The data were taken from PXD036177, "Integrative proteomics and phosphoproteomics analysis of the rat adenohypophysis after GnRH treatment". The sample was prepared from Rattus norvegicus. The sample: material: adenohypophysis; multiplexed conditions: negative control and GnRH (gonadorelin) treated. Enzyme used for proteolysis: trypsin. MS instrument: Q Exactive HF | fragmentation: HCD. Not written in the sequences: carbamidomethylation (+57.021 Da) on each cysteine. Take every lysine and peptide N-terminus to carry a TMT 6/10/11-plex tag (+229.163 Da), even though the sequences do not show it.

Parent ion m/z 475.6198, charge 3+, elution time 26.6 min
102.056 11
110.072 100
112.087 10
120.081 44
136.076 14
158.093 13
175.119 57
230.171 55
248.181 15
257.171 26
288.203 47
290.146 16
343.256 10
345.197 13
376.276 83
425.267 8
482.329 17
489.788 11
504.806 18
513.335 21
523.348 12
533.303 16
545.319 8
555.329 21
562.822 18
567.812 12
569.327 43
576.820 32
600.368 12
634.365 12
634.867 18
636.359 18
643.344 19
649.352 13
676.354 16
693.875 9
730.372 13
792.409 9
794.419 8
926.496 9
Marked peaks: 175.119 y1 +R, 288.203 y2 +I, 643.344 y5 +PEE, 730.372 y6 +S, 926.496 y8 +PV, 343.256 b1 +L, 504.806 b7 2+, 569.327 b8 2+ +E, 158.093 y1-NH3, 482.329 b2-NH3, 102.056 imm E, 112.087 imm R-NH3, 230.171 tag ion
Peptide call: LRPVSPEEIR (99%)
Formula: C60[13C]4H110N17[15N]O18
Monoisotopic mass: 1423.8350 Da
Cleavages seen: 7 of 9